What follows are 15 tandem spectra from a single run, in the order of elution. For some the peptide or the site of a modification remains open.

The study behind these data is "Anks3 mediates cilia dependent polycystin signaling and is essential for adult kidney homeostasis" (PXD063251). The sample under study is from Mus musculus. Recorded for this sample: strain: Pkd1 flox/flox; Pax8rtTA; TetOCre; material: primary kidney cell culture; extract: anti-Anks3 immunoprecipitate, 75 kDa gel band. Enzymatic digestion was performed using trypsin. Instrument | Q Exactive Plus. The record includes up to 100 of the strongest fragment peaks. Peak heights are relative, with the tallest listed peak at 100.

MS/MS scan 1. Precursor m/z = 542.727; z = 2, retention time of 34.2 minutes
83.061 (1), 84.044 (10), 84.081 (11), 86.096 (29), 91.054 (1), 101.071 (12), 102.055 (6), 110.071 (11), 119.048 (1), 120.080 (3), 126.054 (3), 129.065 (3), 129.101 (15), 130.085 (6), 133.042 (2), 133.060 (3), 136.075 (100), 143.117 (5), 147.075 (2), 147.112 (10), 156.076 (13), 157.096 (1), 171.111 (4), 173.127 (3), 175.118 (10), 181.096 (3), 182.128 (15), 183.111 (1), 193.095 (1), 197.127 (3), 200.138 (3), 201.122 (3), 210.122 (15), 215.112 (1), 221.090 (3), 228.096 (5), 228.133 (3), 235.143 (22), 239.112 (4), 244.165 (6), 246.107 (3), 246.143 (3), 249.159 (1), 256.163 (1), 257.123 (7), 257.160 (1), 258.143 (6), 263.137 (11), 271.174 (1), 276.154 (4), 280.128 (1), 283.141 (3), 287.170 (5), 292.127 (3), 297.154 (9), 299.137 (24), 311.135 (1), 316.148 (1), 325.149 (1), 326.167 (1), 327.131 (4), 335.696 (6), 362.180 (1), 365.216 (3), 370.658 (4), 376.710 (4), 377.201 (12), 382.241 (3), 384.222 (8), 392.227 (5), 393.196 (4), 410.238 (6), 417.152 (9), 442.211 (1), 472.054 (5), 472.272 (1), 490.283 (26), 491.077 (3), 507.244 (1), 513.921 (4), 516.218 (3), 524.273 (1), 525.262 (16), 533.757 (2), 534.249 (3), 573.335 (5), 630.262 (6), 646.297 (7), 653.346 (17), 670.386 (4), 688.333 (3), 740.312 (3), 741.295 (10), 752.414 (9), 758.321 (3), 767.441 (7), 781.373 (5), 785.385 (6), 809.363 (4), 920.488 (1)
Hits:
1. YYQNVC(cam)TH, probability 0.90
Assignments: [(156.076, "y(1) +H"), (257.123, "y(2) +T"), (417.152, "y(3) +C(cam)"), (516.218, "y(4) +V"), (630.262, "y(5) +N"), (758.321, "y(6) +Q"), (327.131, "b(2) +YY"), (239.112, "y(2)-H2O"), (740.312, "y(6)-H2O"), (741.295, "y(6)-NH3"), (370.658, "y(6)-H2O^2"), (299.137, "a(2)"), (84.044, "imm(Q-NH3)"), (101.071, "imm(Q)"), (110.071, "imm(H)"), (133.042, "imm(C(cam))"), (136.075, "imm(Y)")]

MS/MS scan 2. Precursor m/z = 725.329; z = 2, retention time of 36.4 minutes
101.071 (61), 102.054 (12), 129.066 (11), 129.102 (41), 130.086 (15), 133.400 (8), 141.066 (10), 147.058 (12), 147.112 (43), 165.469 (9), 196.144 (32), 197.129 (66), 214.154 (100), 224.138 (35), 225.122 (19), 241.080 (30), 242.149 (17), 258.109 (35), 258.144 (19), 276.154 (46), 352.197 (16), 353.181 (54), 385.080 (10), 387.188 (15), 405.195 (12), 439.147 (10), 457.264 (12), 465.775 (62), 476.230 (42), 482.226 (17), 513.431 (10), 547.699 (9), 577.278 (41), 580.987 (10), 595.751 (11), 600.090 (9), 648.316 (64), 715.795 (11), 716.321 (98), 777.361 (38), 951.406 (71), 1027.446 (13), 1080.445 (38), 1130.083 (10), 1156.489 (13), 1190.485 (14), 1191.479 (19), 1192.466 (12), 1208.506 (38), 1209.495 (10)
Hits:
1. QLQEC(pam)EATAEEK, probability 0.90
Assignments: [(147.112, "y(1) +K"), (276.154, "y(2) +E"), (405.195, "y(3) +E"), (476.230, "y(4) +A"), (577.278, "y(5) +T"), (648.316, "y(6) +A"), (777.361, "y(7) +E"), (951.406, "y(8) +C(pam)"), (1080.445, "y(9) +E"), (1208.506, "y(10) +Q"), (242.149, "b(2) +QL"), (129.102, "y(1)-H2O"), (130.086, "y(1)-NH3"), (258.144, "y(2)-H2O"), (387.188, "y(3)-H2O"), (1190.485, "y(10)-H2O"), (1191.479, "y(10)-NH3"), (595.751, "y(10)-H2O^2"), (224.138, "b(2)-H2O"), (225.122, "b(2)-NH3"), (352.197, "b(3)-H2O"), (353.181, "b(3)-NH3"), (482.226, "b(4)-NH3"), (1027.446, "b(9)-H2O"), (1156.489, "b(10)-H2O"), (101.071, "a(1)"), (214.154, "a(2)"), (716.321, "precursor-H2O^2"), (258.109, "QE internal"), (102.054, "imm(E)")]

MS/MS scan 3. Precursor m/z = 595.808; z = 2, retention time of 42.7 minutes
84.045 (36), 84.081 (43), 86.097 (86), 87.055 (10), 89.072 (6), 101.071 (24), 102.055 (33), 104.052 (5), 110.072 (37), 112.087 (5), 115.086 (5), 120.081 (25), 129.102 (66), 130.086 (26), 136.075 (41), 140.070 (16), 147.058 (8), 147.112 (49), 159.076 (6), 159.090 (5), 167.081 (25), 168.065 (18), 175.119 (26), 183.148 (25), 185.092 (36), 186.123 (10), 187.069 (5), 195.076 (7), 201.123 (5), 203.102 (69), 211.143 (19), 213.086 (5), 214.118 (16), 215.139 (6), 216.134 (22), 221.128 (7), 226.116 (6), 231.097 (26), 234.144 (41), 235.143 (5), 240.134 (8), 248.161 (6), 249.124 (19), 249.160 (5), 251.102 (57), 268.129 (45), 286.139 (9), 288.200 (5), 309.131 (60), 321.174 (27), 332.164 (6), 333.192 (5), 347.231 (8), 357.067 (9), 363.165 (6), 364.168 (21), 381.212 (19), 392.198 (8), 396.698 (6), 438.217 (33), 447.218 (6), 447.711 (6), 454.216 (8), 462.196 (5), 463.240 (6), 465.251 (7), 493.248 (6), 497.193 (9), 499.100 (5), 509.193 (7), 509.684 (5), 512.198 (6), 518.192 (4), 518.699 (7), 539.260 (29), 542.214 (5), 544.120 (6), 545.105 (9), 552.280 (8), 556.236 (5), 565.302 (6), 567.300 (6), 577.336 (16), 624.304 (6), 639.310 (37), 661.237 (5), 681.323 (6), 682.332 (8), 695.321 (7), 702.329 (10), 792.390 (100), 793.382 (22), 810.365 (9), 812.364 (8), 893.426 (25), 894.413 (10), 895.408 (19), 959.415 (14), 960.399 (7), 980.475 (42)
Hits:
1. LPSTPTTTAC(pam)K, probability 0.75
2. another sequence or form, probability 0.25
Assignments: [(147.112, "y(1) +K"), (392.198, "y(3) +AC(pam)"), (493.248, "y(4) +T"), (792.390, "y(7) +PTT"), (396.698, "y(7)^2"), (893.426, "y(8) +T"), (447.218, "y(8)^2"), (980.475, "y(9) +S"), (539.260, "y(10)^2 +P"), (211.143, "b(2) +LP"), (129.102, "y(1)-H2O"), (130.086, "y(1)-NH3"), (438.217, "y(8)-H2O^2"), (381.212, "b(4)-H2O"), (183.148, "a(2)"), (268.129, "PST-H2O internal"), (286.139, "PST internal"), (84.081, "imm(K-NH3)"), (86.097, "imm(L/I)")]

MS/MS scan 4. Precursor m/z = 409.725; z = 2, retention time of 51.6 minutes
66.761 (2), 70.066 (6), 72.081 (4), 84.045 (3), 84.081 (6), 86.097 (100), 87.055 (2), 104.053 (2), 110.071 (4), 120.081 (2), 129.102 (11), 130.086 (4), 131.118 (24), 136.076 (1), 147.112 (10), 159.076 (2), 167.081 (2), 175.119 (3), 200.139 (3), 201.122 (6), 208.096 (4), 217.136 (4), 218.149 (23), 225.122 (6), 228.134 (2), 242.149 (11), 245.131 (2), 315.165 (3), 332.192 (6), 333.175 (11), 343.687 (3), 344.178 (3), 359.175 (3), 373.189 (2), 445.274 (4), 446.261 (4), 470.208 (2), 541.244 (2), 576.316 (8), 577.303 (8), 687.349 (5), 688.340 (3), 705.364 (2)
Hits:
1. LQMLN(deam)AK, probability 0.98
Assignments: [(147.112, "y(1) +K"), (218.149, "y(2) +A"), (333.175, "y(3) +N(deam)"), (446.261, "y(4) +L"), (577.303, "y(5) +M"), (705.364, "y(6) +Q"), (242.149, "b(2) +LQ"), (373.189, "b(3) +M"), (129.102, "y(1)-H2O"), (130.086, "y(1)-NH3"), (200.139, "y(2)-H2O"), (201.122, "y(2)-NH3"), (315.165, "y(3)-H2O"), (688.340, "y(6)-NH3"), (225.122, "b(2)-NH3"), (217.136, "ML-CO internal"), (245.131, "ML internal"), (84.045, "imm(Q-NH3)"), (84.081, "imm(K-NH3)"), (86.097, "imm(L/I)"), (104.053, "imm(M)")]

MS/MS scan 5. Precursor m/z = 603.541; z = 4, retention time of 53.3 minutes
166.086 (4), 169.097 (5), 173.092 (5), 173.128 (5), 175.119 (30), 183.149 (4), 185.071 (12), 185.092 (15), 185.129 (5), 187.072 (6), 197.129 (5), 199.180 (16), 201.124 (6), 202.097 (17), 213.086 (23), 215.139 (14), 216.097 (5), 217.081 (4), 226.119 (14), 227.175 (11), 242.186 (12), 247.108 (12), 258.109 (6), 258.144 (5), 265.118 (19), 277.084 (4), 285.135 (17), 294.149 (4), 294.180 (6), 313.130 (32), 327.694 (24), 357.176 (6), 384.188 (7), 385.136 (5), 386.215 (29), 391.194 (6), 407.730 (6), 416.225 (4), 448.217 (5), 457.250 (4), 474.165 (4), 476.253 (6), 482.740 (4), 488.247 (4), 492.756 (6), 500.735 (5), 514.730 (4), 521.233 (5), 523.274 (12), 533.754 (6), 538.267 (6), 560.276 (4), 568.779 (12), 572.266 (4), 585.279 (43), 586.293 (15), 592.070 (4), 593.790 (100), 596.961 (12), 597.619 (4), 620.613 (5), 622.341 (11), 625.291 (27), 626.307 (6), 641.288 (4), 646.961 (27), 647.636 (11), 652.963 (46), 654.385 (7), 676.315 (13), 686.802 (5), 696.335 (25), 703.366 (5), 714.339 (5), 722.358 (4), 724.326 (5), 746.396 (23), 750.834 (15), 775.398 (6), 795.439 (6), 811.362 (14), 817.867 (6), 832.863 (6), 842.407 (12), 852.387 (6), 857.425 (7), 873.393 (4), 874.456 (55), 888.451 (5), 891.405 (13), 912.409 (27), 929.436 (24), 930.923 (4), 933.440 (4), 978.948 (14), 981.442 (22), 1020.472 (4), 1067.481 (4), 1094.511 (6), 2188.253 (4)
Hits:
1. LKPDPPQHTDSQHSGAEQYFK isolated at M+1, probability 0.99
Assignments: [(294.180, "y(2) +FK"), (457.250, "y(3) +Y"), (714.339, "y(5) +EQ"), (842.407, "y(7) +GA"), (929.436, "y(8) +S"), (533.754, "y(9)^2 +H"), (641.288, "y(11)^2 +SQ"), (817.867, "y(14)^2 +HTD"), (620.613, "y(16)^3 +PQ"), (978.948, "y(17)^2 +P"), (652.963, "y(17)^3"), (242.186, "b(2) +LK"), (696.335, "y(5)-H2O"), (384.188, "y(6)-H2O^2"), (912.409, "y(8)-NH3"), (873.393, "y(15)-NH3^2")]

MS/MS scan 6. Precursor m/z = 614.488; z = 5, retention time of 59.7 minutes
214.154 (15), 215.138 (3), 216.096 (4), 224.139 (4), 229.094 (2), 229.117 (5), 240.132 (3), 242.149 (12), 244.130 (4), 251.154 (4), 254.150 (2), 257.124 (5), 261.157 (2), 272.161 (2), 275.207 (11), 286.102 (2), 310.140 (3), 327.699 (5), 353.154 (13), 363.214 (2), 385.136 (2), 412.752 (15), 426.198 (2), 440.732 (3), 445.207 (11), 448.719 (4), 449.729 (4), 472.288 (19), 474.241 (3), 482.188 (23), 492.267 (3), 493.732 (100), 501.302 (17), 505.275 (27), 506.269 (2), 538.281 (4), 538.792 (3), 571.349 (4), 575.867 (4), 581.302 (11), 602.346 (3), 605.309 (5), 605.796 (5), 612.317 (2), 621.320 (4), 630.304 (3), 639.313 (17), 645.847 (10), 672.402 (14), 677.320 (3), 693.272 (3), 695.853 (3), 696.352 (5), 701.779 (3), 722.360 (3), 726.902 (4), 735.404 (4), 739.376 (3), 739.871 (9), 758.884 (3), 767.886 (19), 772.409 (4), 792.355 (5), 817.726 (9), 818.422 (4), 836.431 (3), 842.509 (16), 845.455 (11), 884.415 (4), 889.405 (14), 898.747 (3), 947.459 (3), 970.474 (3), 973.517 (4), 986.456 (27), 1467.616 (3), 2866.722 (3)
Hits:
1. ASTNNESSNHSFGSLGSLSDKESETPEKK isolated at M+1, probability 0.90
Assignments: [(275.207, "y(2) +KK"), (501.302, "y(4) +PE"), (251.154, "y(4)^2"), (602.346, "y(5) +T"), (818.422, "y(7) +SE"), (947.459, "y(8) +E"), (474.241, "y(8)^2"), (538.281, "y(9)^2 +K"), (639.313, "y(11)^2 +SD"), (695.853, "y(12)^2 +L"), (739.376, "y(13)^2 +S"), (767.886, "y(14)^2 +G"), (817.726, "y(23)^3"), (898.747, "y(25)^3 +NE"), (242.149, "y(4)-H2O^2"), (630.304, "y(11)-H2O^2"), (758.884, "y(14)-H2O^2"), (701.779, "b(14)-H2O^2"), (696.352, "y(12)^2 M+1"), (739.871, "y(13)^2 M+1")]

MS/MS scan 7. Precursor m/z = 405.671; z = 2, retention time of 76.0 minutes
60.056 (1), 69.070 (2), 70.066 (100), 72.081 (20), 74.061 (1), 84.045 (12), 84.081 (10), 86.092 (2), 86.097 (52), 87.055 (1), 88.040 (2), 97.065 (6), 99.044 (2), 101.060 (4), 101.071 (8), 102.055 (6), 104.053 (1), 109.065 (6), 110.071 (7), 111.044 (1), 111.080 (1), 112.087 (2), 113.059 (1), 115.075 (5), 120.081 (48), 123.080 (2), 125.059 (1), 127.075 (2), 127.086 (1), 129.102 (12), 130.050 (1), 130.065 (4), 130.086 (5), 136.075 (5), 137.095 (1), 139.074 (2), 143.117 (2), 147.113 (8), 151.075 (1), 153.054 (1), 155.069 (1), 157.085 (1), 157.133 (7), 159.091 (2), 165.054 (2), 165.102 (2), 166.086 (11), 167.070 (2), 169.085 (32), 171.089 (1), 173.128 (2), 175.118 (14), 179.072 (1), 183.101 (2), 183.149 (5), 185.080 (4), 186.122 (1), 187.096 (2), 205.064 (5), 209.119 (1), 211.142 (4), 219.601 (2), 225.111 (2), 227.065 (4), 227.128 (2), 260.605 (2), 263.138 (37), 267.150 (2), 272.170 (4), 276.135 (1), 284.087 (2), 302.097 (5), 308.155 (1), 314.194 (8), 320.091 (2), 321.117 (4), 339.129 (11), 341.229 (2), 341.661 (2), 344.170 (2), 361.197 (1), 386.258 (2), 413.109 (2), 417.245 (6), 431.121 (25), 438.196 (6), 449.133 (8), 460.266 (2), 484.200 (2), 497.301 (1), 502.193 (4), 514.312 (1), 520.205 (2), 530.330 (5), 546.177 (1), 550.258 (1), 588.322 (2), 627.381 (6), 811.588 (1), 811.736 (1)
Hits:
1. EDGM(ox)VPF, probability 0.95
Assignments: [(166.086, "y(1) +F"), (263.138, "y(2) +P"), (302.097, "b(3) +EDG"), (449.133, "b(4) +M(ox)"), (227.065, "b(2)-H2O"), (284.087, "b(3)-H2O"), (431.121, "b(4)-H2O"), (484.200, "b(5)-CH4SO"), (102.055, "a(1)"), (205.064, "GM(ox) internal"), (320.091, "DGM(ox) internal"), (70.066, "imm(P)"), (72.081, "imm(V)"), (84.045, "imm(E-H2O)"), (88.040, "imm(D)"), (104.053, "imm(M)"), (120.081, "imm(F)")]

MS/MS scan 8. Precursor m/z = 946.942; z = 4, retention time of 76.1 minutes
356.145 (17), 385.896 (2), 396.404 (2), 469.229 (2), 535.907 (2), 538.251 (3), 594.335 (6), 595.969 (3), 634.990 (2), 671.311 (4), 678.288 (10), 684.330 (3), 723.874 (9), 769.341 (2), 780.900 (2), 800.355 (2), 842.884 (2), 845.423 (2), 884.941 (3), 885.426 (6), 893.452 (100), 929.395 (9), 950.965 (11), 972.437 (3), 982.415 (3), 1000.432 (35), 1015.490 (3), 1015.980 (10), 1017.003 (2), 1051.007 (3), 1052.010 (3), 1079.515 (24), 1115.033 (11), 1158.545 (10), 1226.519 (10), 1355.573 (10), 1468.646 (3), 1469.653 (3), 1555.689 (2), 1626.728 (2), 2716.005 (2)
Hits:
1. DVDAGRGEEAPEELSAGAEDPGANPQEDVQRPPAPGR isolated at M+1, probability 0.90
Assignments: [(594.335, "y(6)"), (723.874, "y(13)^2"), (780.900, "y(14)^2 +N"), (893.452, "y(17)^2 +PGA"), (595.969, "y(17)^3"), (950.965, "y(18)^2 +D"), (1015.490, "y(19)^2 +E"), (1051.007, "y(20)^2 +A"), (1079.515, "y(21)^2 +G"), (1115.033, "y(22)^2 +A"), (1158.545, "y(23)^2 +S"), (671.311, "b(7)"), (800.355, "b(8) +E"), (929.395, "b(9) +E"), (1000.432, "b(10) +A"), (1226.519, "b(12) +PE"), (1355.573, "b(13) +E"), (678.288, "b(13)^2"), (1468.646, "b(14) +L"), (1555.689, "b(15) +S"), (1626.728, "b(16) +A"), (884.941, "y(17)-NH3^2"), (982.415, "b(10)-H2O"), (769.341, "b(15)-H2O^2"), (972.437, "a(10)"), (356.145, "PEE internal"), (469.229, "PEEL internal"), (1469.653, "b(14) M+1")]

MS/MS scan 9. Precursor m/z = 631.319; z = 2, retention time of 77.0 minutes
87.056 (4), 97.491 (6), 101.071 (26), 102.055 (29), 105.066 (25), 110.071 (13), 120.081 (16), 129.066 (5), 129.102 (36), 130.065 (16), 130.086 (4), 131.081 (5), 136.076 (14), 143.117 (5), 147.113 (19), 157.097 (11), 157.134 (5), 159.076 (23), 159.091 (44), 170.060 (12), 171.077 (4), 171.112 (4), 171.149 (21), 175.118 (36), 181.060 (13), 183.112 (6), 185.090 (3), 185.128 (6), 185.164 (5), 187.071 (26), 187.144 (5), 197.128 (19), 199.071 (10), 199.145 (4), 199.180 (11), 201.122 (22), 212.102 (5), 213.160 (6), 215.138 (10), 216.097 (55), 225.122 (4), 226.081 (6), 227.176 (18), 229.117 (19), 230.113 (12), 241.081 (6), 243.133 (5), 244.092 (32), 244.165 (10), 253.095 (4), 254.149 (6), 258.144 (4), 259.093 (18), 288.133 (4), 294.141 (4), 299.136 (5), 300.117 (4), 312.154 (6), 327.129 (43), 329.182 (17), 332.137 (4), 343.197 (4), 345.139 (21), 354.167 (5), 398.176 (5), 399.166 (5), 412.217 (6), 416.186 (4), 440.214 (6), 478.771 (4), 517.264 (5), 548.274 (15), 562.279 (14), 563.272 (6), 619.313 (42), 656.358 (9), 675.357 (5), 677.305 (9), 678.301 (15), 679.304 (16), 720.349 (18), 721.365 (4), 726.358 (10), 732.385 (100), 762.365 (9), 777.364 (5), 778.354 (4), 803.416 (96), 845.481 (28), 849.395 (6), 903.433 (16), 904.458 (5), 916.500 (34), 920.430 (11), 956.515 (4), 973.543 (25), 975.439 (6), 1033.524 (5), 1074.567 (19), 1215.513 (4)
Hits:
1. LDLASPEEYPK, probability 0.85
2. another sequence or form, probability 0.15
Assignments: [(147.113, "y(1) +K"), (244.165, "y(2) +P"), (762.365, "y(6)"), (849.395, "y(7) +S"), (920.430, "y(8) +A"), (1033.524, "y(9) +L"), (517.264, "y(9)^2"), (229.117, "b(2) +LD"), (726.358, "b(7)"), (129.102, "y(1)-H2O"), (130.086, "y(1)-NH3"), (201.122, "a(2)"), (102.055, "imm(E)"), (136.076, "imm(Y)")]

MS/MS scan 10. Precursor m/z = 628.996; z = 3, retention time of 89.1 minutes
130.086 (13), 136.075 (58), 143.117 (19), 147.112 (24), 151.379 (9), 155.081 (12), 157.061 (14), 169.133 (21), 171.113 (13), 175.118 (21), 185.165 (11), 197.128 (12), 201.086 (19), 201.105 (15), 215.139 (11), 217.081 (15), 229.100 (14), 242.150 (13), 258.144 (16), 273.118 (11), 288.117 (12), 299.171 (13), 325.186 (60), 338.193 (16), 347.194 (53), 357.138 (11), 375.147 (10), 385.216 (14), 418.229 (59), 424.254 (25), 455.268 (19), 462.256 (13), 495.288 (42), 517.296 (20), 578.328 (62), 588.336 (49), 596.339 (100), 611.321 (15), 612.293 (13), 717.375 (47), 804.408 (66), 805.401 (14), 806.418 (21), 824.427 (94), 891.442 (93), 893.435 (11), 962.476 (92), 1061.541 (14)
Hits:
1. PVQVATPMVASSEAVAAEK, probability 0.99
Assignments: [(147.112, "y(1) +K"), (347.194, "y(3) +AE"), (418.229, "y(4) +A"), (517.296, "y(5) +V"), (588.336, "y(6) +A"), (717.375, "y(7) +E"), (804.408, "y(8) +S"), (891.442, "y(9) +S"), (962.476, "y(10) +A"), (1061.541, "y(11) +V"), (197.128, "b(2) +PV"), (325.186, "b(3) +Q"), (424.254, "b(4) +V"), (495.288, "b(5) +A"), (596.339, "b(6) +T"), (824.427, "b(8) +PM"), (130.086, "y(1)-NH3"), (258.144, "y(2)-H2O"), (201.105, "y(4)-NH3^2"), (578.328, "b(6)-H2O"), (806.418, "b(8)-H2O"), (169.133, "a(2)"), (143.117, "VA-CO internal"), (171.113, "VA internal"), (201.086, "EA internal"), (217.081, "SE internal"), (229.100, "PM internal"), (242.150, "AVA internal"), (288.117, "SEA internal"), (299.171, "QVA internal"), (375.147, "ASSE internal")]

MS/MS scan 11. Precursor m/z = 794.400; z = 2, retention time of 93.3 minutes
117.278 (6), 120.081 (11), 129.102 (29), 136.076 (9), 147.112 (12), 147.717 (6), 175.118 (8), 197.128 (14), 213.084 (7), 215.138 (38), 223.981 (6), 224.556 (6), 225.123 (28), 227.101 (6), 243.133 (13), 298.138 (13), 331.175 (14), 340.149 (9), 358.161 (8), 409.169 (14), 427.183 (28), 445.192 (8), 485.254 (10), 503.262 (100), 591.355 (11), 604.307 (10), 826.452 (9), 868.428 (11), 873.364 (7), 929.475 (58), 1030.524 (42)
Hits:
1. ELDSITPDITPGW(ox)K, probability 0.50
2. ELDSITPDITP(ox)GWK, probability 0.20
3. another sequence or form, probability 0.30
Assignments, assuming the first: [(147.112, "y(1) +K"), (503.262, "y(4) +PGW(ox)"), (604.307, "y(5) +T"), (929.475, "y(8) +PDI"), (1030.524, "y(9) +T"), (243.133, "b(2) +EL"), (358.161, "b(3) +D"), (445.192, "b(4) +S"), (129.102, "y(1)-H2O"), (331.175, "y(2)-H2O"), (485.254, "y(4)-H2O"), (225.123, "b(2)-H2O"), (340.149, "b(3)-H2O"), (427.183, "b(4)-H2O"), (215.138, "a(2)")]

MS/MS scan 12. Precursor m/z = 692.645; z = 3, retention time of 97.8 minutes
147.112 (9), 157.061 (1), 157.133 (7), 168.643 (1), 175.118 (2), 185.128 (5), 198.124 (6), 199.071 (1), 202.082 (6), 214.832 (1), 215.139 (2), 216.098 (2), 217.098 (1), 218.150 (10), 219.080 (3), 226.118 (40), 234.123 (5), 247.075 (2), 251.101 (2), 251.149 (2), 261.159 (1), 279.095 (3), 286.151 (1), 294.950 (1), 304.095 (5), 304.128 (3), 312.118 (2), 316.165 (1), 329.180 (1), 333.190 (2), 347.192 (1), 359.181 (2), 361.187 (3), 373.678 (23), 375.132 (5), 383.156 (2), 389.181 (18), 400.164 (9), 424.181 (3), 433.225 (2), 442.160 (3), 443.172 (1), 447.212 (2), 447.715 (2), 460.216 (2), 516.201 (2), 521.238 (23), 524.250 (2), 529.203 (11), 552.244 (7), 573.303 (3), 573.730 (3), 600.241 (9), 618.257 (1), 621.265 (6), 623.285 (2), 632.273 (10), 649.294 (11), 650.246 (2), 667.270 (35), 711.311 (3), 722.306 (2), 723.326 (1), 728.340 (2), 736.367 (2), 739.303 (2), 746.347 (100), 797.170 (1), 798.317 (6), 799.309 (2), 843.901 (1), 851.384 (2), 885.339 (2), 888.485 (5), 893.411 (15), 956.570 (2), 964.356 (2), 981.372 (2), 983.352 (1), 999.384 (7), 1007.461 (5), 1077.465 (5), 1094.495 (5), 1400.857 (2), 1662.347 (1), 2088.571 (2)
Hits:
1. IAPQYYDMSNFPQC(pam)EAK, probability 0.90
Assignments: [(147.112, "y(1) +K"), (218.150, "y(2) +A"), (347.192, "y(3) +E"), (521.238, "y(4) +C(pam)"), (649.294, "y(5) +Q"), (746.347, "y(6) +P"), (373.678, "y(6)^2"), (893.411, "y(7) +F"), (447.212, "y(7)^2"), (1007.461, "y(8) +N"), (1094.495, "y(9) +S"), (185.128, "b(2) +IA"), (573.303, "b(5) +PQY"), (736.367, "b(6) +Y"), (851.384, "b(7) +D"), (329.180, "y(3)-H2O"), (632.273, "y(5)-NH3"), (728.340, "y(6)-H2O"), (1077.465, "y(9)-NH3"), (157.133, "a(2)"), (198.124, "PQ-CO internal"), (202.082, "SN internal"), (219.080, "MS internal"), (226.118, "PQ internal"), (247.075, "DM internal"), (251.101, "YD-CO internal"), (279.095, "YD internal"), (304.095, "C(pam)E internal"), (375.132, "C(pam)EA internal"), (389.181, "PQY internal"), (400.164, "PQC(pam) internal"), (442.160, "YYD internal"), (460.216, "APQY internal"), (529.203, "PQC(pam)E internal"), (552.244, "PQYY internal"), (600.241, "PQC(pam)EA internal"), (667.270, "PQYYD internal"), (447.715, "y(7)^2 M+1")]

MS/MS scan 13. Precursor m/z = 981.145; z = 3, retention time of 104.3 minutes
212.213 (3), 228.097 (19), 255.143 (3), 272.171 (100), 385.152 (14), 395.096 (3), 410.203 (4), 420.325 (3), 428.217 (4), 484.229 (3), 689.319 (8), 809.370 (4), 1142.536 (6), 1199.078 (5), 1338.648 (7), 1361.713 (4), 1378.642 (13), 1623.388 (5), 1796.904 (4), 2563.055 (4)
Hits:
1. SSAVSLAENGVMAEEKPVPQLN(deam)GSTGDPR, probability 0.55
2. another sequence or form, probability 0.45
Assignments: [(272.171, "y(2) +PR"), (689.319, "y(7)"), (1142.536, "y(11)"), (1338.648, "y(13) +PV"), (1199.078, "b(24)^2"), (255.143, "y(2)-NH3"), (228.097, "b(3)-H2O")]

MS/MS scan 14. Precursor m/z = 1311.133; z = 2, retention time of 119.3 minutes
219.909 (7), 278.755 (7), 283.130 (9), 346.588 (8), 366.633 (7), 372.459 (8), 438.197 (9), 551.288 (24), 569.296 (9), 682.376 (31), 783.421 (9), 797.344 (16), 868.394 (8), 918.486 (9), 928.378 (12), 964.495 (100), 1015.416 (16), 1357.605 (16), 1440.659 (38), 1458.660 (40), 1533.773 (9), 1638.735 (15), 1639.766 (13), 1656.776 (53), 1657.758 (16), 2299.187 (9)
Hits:
1. SNSSGNLHMSGLTATPTPPSSSIITY isolated at M+1, probability 0.90
Assignments: [(283.130, "y(2) +TY"), (964.495, "y(9)"), (797.344, "b(8)"), (928.378, "b(9) +M"), (1015.416, "b(10) +S"), (1357.605, "b(14)"), (1458.660, "b(15) +T"), (1656.776, "b(17) +PT"), (1440.659, "b(15)-H2O"), (1638.735, "b(17)-H2O"), (1639.766, "b(17)-NH3"), (868.394, "b(18)-H2O^2")]

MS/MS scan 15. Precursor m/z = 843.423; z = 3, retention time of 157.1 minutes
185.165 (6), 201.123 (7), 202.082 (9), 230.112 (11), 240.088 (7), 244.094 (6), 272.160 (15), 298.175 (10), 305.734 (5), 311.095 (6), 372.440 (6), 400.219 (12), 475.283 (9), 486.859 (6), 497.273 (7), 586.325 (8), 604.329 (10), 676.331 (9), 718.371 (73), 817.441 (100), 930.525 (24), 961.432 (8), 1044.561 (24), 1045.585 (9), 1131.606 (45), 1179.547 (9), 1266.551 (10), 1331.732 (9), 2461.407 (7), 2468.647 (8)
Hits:
1. GLTGAFEDTSFASLSNLVNENTLK, probability 0.90
Assignments: [(475.283, "y(4)"), (604.329, "y(5) +E"), (718.371, "y(6) +N"), (817.441, "y(7) +V"), (930.525, "y(8) +L"), (1044.561, "y(9) +N"), (1131.606, "y(10) +S"), (1331.732, "y(12) +SL"), (272.160, "b(3) +GLT"), (400.219, "b(5) +GA"), (676.331, "b(7) +FE"), (586.325, "y(5)-H2O"), (961.432, "b(10)-H2O"), (1179.547, "b(12)-H2O"), (1266.551, "b(13)-H2O"), (201.123, "SL internal"), (202.082, "SN internal"), (230.112, "TGA internal"), (244.094, "NE internal")]